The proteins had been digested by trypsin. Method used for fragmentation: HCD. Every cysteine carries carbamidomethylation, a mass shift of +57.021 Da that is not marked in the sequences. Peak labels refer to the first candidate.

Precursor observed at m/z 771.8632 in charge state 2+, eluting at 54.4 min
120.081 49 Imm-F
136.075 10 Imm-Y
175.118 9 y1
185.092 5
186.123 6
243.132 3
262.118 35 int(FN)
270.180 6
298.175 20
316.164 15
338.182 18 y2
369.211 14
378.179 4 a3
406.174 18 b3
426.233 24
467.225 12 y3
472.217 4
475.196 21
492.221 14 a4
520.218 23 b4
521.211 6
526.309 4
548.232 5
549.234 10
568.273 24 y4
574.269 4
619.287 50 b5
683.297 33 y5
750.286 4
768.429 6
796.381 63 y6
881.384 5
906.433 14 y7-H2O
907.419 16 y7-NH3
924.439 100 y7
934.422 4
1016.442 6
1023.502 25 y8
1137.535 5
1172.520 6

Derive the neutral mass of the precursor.
It comes to 1541.712 Da, via (m/z − 1.00728) × 2.

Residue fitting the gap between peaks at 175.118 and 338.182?
A gap of 163.064 fits tyrosine (Y), residue mass 163.063.

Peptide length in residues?
The peptide is 12 residues long.

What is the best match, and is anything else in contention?
[Gln->pyro-Glu]-QFFNVQLDTEYR
Est. probability: 99%
Not ruled out: none close

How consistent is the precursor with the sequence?
The calculated value is m/z 771.8648, and the resulting error is -2.1 ppm.